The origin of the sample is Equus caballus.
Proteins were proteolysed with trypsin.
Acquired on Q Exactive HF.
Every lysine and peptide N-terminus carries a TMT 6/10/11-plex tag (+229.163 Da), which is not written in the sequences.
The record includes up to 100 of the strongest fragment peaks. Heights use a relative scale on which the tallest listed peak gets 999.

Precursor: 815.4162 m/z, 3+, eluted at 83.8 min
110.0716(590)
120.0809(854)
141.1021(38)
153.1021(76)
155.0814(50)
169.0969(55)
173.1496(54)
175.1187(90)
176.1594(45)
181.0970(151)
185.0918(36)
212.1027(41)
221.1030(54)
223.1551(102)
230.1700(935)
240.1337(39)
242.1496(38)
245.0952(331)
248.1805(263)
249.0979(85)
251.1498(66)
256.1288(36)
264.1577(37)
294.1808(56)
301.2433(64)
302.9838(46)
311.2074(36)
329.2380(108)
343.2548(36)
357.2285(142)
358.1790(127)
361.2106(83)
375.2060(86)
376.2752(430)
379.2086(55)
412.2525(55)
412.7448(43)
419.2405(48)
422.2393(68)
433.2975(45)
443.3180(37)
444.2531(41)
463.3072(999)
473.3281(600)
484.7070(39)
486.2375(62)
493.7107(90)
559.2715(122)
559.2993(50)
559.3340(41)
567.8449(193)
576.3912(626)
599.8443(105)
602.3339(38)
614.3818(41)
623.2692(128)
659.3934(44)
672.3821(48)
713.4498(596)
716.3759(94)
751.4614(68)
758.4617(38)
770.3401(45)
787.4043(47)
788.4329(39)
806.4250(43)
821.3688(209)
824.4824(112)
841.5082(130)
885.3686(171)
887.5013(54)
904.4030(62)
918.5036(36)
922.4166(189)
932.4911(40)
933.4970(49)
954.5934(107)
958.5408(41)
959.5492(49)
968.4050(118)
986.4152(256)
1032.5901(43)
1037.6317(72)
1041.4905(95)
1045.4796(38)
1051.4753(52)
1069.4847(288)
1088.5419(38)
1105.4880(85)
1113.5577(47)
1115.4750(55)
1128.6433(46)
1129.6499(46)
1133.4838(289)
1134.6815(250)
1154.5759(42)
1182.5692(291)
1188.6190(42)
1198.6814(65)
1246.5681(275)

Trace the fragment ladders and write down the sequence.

The precursor's neutral mass is 2443.227 Da, given m/z 815.4162 and charge 3+.

y-ion series, C-terminus onward, starting at 19.018 (water plus a proton):
y1 376.2752: +357.2574 = K(+229.16)
y2 463.3072: +87.0320 = S
y3 576.3912: +113.0840 = L/I
y4 713.4498: +137.0586 = H
y5 841.5082: +128.0584 = Q
y6 954.5934: +113.0852 = L/I
y8 1198.6814: +244.0880 = a gap consistent with D + E, or M(+15.99) + P
Last y ion to MH+: 1245.55 = a stretch of undetermined residues

From the N-terminus, the b series, with one proton (1.007) as its origin:
b1 361.2106: +360.2033 = M with the terminal +229.16
b3 623.2692: +262.0586 = a gap consistent with D + M(+15.99)
b4 770.3401: +147.0709 = F
b5 885.3686: +115.0285 = D
b6 986.4152: +101.0466 = T
b7 1133.4838: +147.0686 = F
b8 1246.5681: +113.0843 = L/I

The steps fix M(262.0586 Da)FDTFL(244.0880 Da)LQHLSK, where a mass stands for residues that they leave open. Mass does not tell L from I, so L stands for either.

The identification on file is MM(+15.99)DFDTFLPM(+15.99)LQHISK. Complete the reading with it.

Gap 262.0586 -> M(+15.99)D (262.062)
Gap 244.0880 -> PM(+15.99) (244.088)
The peptide's calculated mass is 2443.236 Da.

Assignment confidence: 0.95
Next best: M(+15.99)MDFDTFLPM(+15.99)LQHISK (confidence 0.05)
What each peak is (best match): {"imm H": 110.07, "imm F": 120.08, "y2-H2O++": 223.16, "cleaved tag": 230.17, "internal LQ": 242.15, "internal PM(+15.99)": 245.10, "internal HI": 251.15, "y4++": 357.23, "internal LPM(+15.99)": 358.18, "b1": 361.21, "y1": 376.28, "internal LQH": 379.21, "y5-H2O++": 412.25, "y5-NH3++": 412.74, "y2": 463.31, "internal PM(+15.99)LQ": 486.24, "b3-CH4SO": 559.27, "y8-CH4SO++": 567.84, "y3": 576.39, "y8++": 599.84, "b3": 623.27, "y4": 713.45, "b4": 770.34, "b5-CH4SO": 821.37, "y5-NH3": 824.48, "y5": 841.51, "b5": 885.37, "b6-CH4SO": 922.42, "y6": 954.59, "b6-H2O": 968.41, "b6": 986.42, "y7-CH4SO": 1037.63, "b7-CH4SO": 1069.48, "a7": 1105.49, "b7-H2O": 1115.48, "b7": 1133.48, "y8-CH4SO": 1134.68, "b8-CH4SO": 1182.57, "y8": 1198.68, "b8": 1246.57}
Apparently also in the isolation window: LTSQVEALGLATGLSPAAGTPGTPSPPPAPGGR [z=4] - y1 175.12, b4 659.39, b5 758.46, b6 887.50, y10 932.49, b7 958.54, b9 1128.64